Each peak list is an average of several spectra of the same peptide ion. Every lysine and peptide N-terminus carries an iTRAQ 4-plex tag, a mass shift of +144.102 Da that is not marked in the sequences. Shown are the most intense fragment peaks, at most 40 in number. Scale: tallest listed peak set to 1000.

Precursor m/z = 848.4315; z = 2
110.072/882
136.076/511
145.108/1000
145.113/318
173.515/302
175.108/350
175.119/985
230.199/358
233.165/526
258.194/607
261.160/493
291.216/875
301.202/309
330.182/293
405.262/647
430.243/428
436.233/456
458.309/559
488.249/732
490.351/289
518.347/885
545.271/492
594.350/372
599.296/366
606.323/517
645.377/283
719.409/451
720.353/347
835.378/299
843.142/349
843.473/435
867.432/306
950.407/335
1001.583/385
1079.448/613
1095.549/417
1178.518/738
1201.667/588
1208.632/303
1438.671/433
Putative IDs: {"LFLVEDDEESVTR": "high"}
Modifications: only the fixed ones
Theoretical neutral mass: 1694.8485 Da
Residues whose order the peaks leave open: E8-T12
Assignments:
110.072/882 [n/a]
136.076/511 [n/a]
145.108/1000 [tag ion]
145.113/318 [n/a]
173.515/302 [n/a]
175.108/350 [n/a]
175.119/985 [y1]
230.199/358 [a1]
233.165/526 [n/a]
258.194/607 [b1]
261.160/493 [n/a]
291.216/875 [n/a]
301.202/309 [n/a]
330.182/293 [n/a]
405.262/647 [b2]
430.243/428 [n/a]
436.233/456 [n/a]
458.309/559 [n/a]
488.249/732 [n/a]
490.351/289 [a3]
518.347/885 [b3]
545.271/492 [n/a]
594.350/372 [n/a]
599.296/366 [n/a]
606.323/517 [n/a]
645.377/283 [n/a]
719.409/451 [n/a]
720.353/347 [y6]
835.378/299 [y7]
843.142/349 [n/a]
843.473/435 [b6-18]
867.432/306 [n/a]
950.407/335 [y8]
1001.583/385 [n/a]
1079.448/613 [y9]
1095.549/417 [n/a]
1178.518/738 [y10]
1201.667/588 [n/a]
1208.632/303 [n/a]
1438.671/433 [y12]

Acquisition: Material from Plasmodium falciparum was analysed. Precursors were fragmented using HCD.